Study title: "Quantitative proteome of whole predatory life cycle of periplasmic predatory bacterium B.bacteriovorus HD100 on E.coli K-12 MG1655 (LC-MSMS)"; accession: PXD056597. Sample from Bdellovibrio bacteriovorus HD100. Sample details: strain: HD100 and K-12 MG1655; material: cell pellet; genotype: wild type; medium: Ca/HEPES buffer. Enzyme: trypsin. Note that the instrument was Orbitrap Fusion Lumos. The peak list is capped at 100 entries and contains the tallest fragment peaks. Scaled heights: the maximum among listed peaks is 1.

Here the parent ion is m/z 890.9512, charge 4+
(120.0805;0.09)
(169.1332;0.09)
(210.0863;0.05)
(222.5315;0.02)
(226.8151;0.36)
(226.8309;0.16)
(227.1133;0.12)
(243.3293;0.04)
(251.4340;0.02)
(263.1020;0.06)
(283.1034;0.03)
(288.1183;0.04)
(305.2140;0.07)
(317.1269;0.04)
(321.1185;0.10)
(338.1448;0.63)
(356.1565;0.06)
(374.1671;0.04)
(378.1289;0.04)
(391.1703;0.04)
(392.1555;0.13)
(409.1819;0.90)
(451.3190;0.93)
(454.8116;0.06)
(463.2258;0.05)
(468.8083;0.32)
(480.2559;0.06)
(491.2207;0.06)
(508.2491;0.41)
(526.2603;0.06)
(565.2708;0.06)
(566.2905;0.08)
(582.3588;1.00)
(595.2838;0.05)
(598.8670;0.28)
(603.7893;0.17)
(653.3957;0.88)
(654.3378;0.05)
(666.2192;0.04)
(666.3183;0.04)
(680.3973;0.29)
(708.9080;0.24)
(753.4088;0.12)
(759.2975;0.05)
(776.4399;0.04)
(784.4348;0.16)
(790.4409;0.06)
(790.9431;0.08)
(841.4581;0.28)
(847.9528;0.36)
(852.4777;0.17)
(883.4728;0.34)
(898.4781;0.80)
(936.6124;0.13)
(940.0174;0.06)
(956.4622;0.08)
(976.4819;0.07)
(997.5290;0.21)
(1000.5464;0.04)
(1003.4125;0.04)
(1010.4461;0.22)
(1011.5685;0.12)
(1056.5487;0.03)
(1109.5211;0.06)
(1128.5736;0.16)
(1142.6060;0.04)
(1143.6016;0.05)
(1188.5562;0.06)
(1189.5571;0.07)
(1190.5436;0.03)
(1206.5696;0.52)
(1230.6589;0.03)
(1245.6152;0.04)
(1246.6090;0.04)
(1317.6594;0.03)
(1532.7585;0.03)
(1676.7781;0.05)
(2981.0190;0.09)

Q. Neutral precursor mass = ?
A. Applying (m/z − 1.00728) × 4 yields 3559.776 Da.

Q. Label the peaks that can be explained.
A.
120.0805 F immonium
305.2140 cleaved tag
378.1289 int. DFD
468.8083 b3^2
526.2603 int. PVGTNG
566.2905 y4
598.8670 b5^2
603.7893 y11^2
680.3973 b6^2
708.9080 b7^2
759.2975 int. PYYGYD
790.4409 b8^2
790.9431 b8^2 M+1
847.9528 b9^2
883.4728 b10^2
936.6124 b3
940.0174 b11^2
997.5290 b12^2
1010.4461 y9
1109.5211 y10
1128.5736 b14^2
1188.5562 y11-18
1189.5571 y11-17
1206.5696 y11

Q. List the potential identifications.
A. (+304.21)-K(+304.21)AQPYYGYDALDFDVPVGTNGDIYDR
Probability correct: 0.99
Not ruled out: nothing close

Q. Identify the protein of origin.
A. NADH-quinone oxidoreductase subunit C/D (nuoC, Q6MIR5), residues 401 to 426.

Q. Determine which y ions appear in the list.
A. y4, y9, y10 and y11.